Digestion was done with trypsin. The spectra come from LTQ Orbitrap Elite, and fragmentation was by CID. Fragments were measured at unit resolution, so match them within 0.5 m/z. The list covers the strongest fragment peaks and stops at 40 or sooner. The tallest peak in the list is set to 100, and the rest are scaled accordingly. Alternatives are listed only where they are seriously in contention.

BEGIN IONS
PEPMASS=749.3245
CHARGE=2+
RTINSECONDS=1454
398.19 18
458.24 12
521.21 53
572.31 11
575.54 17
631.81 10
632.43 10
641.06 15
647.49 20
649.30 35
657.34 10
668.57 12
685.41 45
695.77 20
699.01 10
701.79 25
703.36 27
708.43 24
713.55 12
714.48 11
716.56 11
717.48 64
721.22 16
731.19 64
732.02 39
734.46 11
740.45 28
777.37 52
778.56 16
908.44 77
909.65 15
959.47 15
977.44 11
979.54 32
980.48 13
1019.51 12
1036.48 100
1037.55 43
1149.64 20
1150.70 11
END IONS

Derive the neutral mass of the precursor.
The expression (m/z − 1.00728) × 2 evaluates to 1496.634 Da.

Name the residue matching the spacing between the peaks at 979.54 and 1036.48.
The match is glycine (G): gap 56.94, residue mass 57.02.

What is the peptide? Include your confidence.
1) GM[Oxidation]GSLGAMQQGSSDR - secure

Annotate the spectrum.
521.21: y(5)
572.31: b(7)-H2O
575.54: y(11)^2
647.49: y(13)^2
649.30: y(6)
703.36: b(8)-H2O
721.22: b(8) or y(14)^2
740.45: prec-H2O^2
777.37: y(7)
778.56: y(7) isotope
908.44: y(8)
959.47: b(10)-H2O
977.44: b(10)
979.54: y(9)
980.48: y(9) isotope
1036.48: y(10)
1037.55: y(10) isotope
1149.64: y(11)
1150.70: y(11) isotope

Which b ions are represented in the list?
b10.